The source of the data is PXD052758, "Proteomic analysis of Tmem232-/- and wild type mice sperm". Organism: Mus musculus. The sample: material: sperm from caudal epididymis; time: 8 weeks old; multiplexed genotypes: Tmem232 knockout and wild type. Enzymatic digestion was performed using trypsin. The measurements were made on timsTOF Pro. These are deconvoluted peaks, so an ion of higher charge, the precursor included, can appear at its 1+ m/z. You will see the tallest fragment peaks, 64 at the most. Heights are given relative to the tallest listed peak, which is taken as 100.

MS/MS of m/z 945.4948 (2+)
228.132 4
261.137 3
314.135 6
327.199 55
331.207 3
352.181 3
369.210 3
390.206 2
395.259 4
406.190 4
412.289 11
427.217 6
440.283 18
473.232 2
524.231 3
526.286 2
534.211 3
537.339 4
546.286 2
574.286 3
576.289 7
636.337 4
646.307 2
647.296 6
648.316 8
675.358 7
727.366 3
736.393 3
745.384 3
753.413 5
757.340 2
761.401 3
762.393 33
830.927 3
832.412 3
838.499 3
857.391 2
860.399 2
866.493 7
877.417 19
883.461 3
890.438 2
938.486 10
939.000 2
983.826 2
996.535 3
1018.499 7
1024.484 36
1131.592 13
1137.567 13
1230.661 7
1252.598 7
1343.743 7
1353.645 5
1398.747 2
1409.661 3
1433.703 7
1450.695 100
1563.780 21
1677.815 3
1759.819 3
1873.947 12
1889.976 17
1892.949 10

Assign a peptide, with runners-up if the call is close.
VLNLPTDLFN(deam)SVMNVGR
Match probability: 99%

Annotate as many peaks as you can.
228.132 int. LN, 314.135 int. PTD, 327.199 b(3), 331.207 y(3), 412.289 a(4), 427.217 int. LPTD, 440.283 b(4), 537.339 b(5), 574.286 int. PTDLF, 576.289 y(5), 675.358 y(6), 736.393 b(7)-NH3, 753.413 b(7), 762.393 y(7), 838.499 a(8), 860.399 y(8)-NH3, 866.493 b(8), 877.417 y(8), 996.535 b(9)-NH3, 1024.484 y(9), 1137.567 y(10), 1252.598 y(11), 1353.645 y(12), 1450.695 y(13), 1563.780 y(14), 1677.815 y(15), 1889.976 p

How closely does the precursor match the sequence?
By calculation the m/z is 945.4931, which means an error of +1.8 ppm.

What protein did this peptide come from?
Ropporin-1 (Ropn1, Q9ESG2), residues 96 to 112.

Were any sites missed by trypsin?
The peptide contains none.